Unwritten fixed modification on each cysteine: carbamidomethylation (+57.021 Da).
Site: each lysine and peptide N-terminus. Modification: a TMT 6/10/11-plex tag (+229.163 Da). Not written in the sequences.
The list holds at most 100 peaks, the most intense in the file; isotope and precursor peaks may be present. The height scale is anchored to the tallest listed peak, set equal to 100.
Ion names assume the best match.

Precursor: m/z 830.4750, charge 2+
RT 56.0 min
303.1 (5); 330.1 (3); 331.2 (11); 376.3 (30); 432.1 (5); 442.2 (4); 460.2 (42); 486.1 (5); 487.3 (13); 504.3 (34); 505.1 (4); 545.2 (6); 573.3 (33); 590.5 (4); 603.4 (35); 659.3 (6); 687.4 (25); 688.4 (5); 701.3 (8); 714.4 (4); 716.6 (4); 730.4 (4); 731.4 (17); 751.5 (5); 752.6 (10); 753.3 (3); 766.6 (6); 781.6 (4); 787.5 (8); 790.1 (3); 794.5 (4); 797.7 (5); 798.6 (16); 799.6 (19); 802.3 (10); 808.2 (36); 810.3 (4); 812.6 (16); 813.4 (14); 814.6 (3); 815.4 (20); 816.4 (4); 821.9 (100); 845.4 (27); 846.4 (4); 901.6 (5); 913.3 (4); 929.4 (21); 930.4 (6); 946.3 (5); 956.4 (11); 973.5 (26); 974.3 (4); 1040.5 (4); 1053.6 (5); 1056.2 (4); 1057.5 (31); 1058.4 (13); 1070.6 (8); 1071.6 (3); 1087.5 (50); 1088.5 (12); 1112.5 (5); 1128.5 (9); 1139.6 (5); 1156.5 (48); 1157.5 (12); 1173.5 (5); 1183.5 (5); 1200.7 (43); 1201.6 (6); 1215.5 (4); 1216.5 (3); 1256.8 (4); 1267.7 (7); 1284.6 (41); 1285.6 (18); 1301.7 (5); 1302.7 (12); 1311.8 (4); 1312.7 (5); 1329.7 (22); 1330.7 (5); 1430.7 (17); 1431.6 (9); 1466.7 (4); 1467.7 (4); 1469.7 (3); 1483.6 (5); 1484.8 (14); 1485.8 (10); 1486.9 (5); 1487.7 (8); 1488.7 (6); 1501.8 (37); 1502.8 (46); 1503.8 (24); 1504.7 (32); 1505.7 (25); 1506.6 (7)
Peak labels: 376.3 -> y(1), 504.3 -> y(2), 603.4 -> y(3), 731.4 -> y(4), 845.4 -> y(5), 973.5 -> y(6), 1087.5 -> y(7), 1200.7 -> y(8), 1329.7 -> y(9), 331.2 -> b(1), 460.2 -> b(2), 573.3 -> b(3), 687.4 -> b(4), 815.4 -> b(5), 929.4 -> b(6), 1057.5 -> b(7), 1156.5 -> b(8), 1284.6 -> b(9), 714.4 -> y(4)-NH3, 956.4 -> y(6)-NH3, 1070.6 -> y(7)-NH3, 1183.5 -> y(8)-NH3, 1311.8 -> y(9)-H2O, 1312.7 -> y(9)-NH3, 442.2 -> b(2)-H2O, 1040.5 -> b(7)-NH3, 1139.6 -> b(8)-NH3, 303.1 -> a(1), 432.1 -> a(2), 659.3 -> a(4), 487.3 -> y(6)^2 or y(2)-NH3, 505.1 -> y(2) isotope, 688.4 -> b(4) isotope, 816.4 -> b(5) isotope, 846.4 -> y(5) isotope, 930.4 -> b(6) isotope, 974.3 -> y(6) isotope, 1058.4 -> b(7) isotope, 1071.6 -> y(7)-NH3 isotope, 1088.5 -> y(7) isotope, 1157.5 -> b(8) isotope, 1201.6 -> y(8) isotope, 1285.6 -> b(9) isotope, 1330.7 -> y(9) isotope
Proposed peptides:
1) TELNQNQVQK | high, 99%
Modifications: only the fixed ones
Calculated monoisotopic mass: 1658.9357 Da
Precursor error: -0.2 ppm
Share of listed intensity explained: 54%
Bond coverage: 9 of 9
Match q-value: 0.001
Protein: Hexokinase-2 (Hk2, O08528)
Position in protein: 12-21
Organism: Mus musculus
Termini: one end was not made by the enzyme
Residues whose order the peaks leave open: none

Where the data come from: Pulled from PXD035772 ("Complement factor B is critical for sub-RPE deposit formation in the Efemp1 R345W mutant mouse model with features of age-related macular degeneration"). The sample material stems from Mus musculus. Proteins were digested with trypsin. Acquisition details: instrument Orbitrap Fusion Lumos, fragmentation CID. Expect fragment mass errors of up to 0.5 m/z.